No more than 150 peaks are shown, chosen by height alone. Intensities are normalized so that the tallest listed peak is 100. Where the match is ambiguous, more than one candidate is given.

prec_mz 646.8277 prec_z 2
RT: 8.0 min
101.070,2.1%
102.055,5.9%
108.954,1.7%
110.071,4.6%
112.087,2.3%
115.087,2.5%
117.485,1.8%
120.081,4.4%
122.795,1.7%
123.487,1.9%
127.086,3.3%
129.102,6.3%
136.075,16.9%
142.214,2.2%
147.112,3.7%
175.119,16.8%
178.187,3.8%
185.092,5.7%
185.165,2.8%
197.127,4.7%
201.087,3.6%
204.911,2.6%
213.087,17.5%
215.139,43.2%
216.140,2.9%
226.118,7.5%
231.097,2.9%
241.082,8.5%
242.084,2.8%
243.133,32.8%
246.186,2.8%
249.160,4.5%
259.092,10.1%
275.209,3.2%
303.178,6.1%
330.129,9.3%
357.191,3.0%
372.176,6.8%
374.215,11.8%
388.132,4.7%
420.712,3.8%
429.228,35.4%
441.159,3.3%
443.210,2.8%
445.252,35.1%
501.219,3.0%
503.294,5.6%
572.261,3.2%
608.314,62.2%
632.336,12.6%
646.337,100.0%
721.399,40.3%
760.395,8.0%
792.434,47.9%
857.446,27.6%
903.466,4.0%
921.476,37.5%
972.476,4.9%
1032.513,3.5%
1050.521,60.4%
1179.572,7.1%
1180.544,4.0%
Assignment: LEEEALYAAQR, probability 0.99
Molecular formula: C56H89N15O20; Calculated monoisotopic mass: 1291.6408 Da; Explained intensity: 64%; Bonds covered: 10 of 10; Residues whose order the peaks leave open: none
What each peak is:
m/z 608.314: y5
m/z 1050.521: y9
m/z 792.434: y7
m/z 215.139: a2
m/z 721.399: y6
m/z 921.476: y8
m/z 445.252: y4
m/z 243.133: b2
m/z 136.075: Imm-Y
m/z 175.119: y1
m/z 374.215: y3
m/z 259.092: internal EE
m/z 330.129: internal EEA
m/z 241.082: internal EE-18
m/z 1179.572: y10
m/z 372.176: b3
m/z 303.178: y2
m/z 102.055: Imm-E
m/z 972.476: b9-18
m/z 388.132: internal EEE
m/z 903.466: y8-18
m/z 201.087: internal EA
m/z 1032.513: y9-18
m/z 572.261: b5
m/z 357.191: y3-17
m/z 501.219: b4
m/z 231.097: internal EE-28
m/z 216.140: a2+i
m/z 443.210: internal EEAL
m/z 242.084: internal EE-18+i
m/z 112.087: Imm-R-17
m/z 101.070: Imm-Q

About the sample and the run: Protease: trypsin. Instrument: Orbitrap Fusion Lumos.